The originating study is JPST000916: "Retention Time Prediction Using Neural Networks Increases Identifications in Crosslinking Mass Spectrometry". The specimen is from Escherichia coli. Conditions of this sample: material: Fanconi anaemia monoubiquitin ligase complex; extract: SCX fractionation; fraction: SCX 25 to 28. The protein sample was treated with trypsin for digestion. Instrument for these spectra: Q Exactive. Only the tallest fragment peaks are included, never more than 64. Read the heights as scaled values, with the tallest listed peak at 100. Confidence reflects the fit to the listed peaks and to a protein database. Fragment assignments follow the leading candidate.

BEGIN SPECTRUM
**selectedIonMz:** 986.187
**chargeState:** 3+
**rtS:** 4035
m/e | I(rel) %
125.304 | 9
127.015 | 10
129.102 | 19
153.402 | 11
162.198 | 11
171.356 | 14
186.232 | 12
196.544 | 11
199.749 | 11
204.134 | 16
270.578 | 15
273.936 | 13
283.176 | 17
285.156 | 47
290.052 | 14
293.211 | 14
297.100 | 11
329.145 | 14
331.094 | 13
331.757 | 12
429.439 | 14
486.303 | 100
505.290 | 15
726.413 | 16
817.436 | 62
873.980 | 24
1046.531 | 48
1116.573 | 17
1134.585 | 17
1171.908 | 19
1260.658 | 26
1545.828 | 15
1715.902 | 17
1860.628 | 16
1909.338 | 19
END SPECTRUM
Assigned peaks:
204.134	y2
486.303	y5
1046.531	y10
1260.658	y12
1715.902	y17
285.156	b3
726.413	b8
129.102	a2
283.176	int PGK
329.145	int VGGD
What it could be:
1. VGQVTGLAWTEVGGDLLTIETAC[Carbamidomethyl]VPGKGK, probability 90%
Elemental formula: C130H214N34O42S
Monoisotopic mass: 2955.5376 Da
Intensity explained: 44%
Cleavages seen: 7 of 28
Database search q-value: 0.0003
Protein's organism: Escherichia coli
Neutral mass: 2955.539 Da
Order taken from the database: V1-Q3, V4-A8, W9-V12, G13-L17, T18-I19, E20-V24, P25-K27, G28-K29